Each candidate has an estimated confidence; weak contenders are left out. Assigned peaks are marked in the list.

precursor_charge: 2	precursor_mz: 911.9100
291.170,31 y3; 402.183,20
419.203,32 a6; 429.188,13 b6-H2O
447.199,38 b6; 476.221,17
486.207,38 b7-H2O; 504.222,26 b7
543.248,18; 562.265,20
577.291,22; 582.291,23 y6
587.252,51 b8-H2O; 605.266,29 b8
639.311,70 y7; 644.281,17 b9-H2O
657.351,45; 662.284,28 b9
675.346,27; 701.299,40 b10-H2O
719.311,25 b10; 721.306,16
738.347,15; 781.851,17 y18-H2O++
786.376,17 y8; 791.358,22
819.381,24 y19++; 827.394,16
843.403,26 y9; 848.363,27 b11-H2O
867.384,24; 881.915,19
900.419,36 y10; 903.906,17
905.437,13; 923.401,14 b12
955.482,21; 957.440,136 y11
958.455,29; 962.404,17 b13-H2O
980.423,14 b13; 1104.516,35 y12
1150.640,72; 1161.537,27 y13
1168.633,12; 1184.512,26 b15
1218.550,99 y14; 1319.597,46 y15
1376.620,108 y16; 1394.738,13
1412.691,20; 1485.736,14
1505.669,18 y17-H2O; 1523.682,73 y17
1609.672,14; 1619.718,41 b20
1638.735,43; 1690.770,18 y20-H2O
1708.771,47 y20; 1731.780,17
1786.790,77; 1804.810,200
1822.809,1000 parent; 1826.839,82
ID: GGAGGFGTGGFGGGFGGSFSGK (secure, 99%)
Modifications: none | Chemical formula: C81H111N23O26 | Theoretical neutral mass: 1821.8071 Da | Intensity explained: 72% | Protein match: Keratin, type II cytoskeletal 4 (KRT4, P19013) | Location: 75-96 | Specificity: one end was not made by the enzyme | Order not fixed by the main ion series: G17-F19, G21-K22

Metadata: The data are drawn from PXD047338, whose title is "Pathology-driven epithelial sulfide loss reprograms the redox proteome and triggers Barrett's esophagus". Organism of origin: Homo sapiens. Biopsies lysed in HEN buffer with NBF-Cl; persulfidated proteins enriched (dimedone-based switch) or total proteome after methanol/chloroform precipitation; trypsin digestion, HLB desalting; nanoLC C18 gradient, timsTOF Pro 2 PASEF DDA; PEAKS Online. Experimental condition: material: esophageal biopsy. The protease used was trypsin. Spectrometer: timsTOF Pro 2.